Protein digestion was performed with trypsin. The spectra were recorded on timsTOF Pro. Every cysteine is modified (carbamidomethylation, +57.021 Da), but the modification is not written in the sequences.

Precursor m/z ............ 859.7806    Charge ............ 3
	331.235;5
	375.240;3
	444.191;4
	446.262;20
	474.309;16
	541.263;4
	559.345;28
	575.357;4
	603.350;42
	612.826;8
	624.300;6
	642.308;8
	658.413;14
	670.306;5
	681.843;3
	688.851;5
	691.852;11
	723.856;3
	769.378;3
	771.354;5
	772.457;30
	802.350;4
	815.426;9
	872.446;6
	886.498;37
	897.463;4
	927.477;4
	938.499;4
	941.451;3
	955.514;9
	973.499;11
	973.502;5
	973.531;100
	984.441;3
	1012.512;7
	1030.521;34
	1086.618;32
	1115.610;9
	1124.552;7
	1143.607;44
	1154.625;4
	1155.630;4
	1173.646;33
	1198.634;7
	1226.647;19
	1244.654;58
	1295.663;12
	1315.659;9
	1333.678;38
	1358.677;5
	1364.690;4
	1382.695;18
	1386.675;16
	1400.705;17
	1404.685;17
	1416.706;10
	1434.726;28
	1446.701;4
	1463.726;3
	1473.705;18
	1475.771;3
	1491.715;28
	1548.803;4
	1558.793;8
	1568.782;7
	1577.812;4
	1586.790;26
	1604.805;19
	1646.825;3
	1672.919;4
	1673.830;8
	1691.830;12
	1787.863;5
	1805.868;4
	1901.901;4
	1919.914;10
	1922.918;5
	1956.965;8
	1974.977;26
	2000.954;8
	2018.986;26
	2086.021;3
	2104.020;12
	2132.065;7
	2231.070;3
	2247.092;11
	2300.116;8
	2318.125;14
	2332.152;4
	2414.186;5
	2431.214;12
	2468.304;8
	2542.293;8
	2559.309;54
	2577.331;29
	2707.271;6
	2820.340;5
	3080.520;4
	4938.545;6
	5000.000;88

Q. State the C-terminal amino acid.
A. It is lysine (K).

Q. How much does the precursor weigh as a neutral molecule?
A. The neutral mass is 2576.320 Da, from (m/z − 1.00728) × 3.

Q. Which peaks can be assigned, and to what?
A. y3 +AIK 331.235, y4 +D 446.262, y5 +L 559.345, y6 +V 658.413, y7 +N 772.457, y8 +N 886.498, y9 +S 973.531, y10 +L 1086.618, y11 +S 1173.646, y12 +C 1333.678, y13 +T 1434.726, y19 1974.977, y20 +E 2104.020, b3 +KVF 375.240, b4 +V 474.309, b5 +E 603.350, b7 +PD 815.426, b8 +G 872.446, b9 +T 973.499, b10 +G 1030.521, b11 +L 1143.607, b12 +T 1244.654, b13 +C 1404.685, b14 +S 1491.715, b15 +L 1604.805, b16 +S 1691.830, b17 +N 1805.868, b18 +N 1919.914, b19 +V 2018.986, b20 +L 2132.065, b21 +D 2247.092, b22 +A 2318.125, b23 +I 2431.214, y9-H2O 955.514, y11-H2O 1155.630, y12-H2O 1315.659, y13-H2O 1416.706, y19-H2O 1956.965, y20-H2O 2086.021, y22-H2O 2332.152, b10-H2O 1012.512, b12-H2O 1226.647, b13-H2O 1386.675, b14-H2O 1473.705, b15-H2O 1586.790, b16-H2O 1673.830, b17-H2O 1787.863, b18-H2O 1901.901, b19-H2O 2000.954, b22-H2O 2300.116, b23-NH3 2414.186, a5 575.357, a11 1115.610, a14 1463.726, parent 2577.331, internal-PDGTGL 541.263

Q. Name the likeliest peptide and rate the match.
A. KVFVEPDGTGLTCSLSNNVLDAIK
Confidence: secure